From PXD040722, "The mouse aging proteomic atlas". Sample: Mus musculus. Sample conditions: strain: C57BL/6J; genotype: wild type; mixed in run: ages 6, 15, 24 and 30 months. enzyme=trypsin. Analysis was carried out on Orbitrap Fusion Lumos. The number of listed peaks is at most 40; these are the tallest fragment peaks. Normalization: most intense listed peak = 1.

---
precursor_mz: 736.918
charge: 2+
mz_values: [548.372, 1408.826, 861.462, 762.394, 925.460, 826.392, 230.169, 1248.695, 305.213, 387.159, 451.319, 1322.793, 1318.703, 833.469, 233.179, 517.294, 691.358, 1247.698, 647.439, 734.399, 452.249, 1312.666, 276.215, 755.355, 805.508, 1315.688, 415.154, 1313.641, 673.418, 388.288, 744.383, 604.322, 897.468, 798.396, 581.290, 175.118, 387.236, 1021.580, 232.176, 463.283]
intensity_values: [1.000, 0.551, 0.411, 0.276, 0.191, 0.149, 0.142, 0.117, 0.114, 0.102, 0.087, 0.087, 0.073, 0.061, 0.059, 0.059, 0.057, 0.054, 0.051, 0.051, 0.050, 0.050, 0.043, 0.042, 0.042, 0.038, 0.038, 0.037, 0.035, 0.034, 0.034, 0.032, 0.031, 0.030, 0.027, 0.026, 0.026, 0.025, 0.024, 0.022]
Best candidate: (tmtpro)-M(ox)ESSAVPK(tmtpro)
Probability: 0.99
Calculated mass: 1471.8202 Da
Intensity explained: 61%
Bond coverage: 7 of 7
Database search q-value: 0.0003
Source protein: Splicing factor 3B subunit 2 (Sf3b2, Q3UJB0)
Protein positions: 396-403
Ions assigned:
y1 451.319
y2 548.372
y3 647.439
y5 805.508
y7 1021.580
b1 452.249
b2 581.290
b4 755.355
b5 826.392
b6 925.460
b2-CH4SO 517.294
b3-CH4SO 604.322
b4-CH4SO 691.358
b5-CH4SO 762.394
b6-CH4SO 861.462
a5 798.396
a6 897.468
whole tag 305.213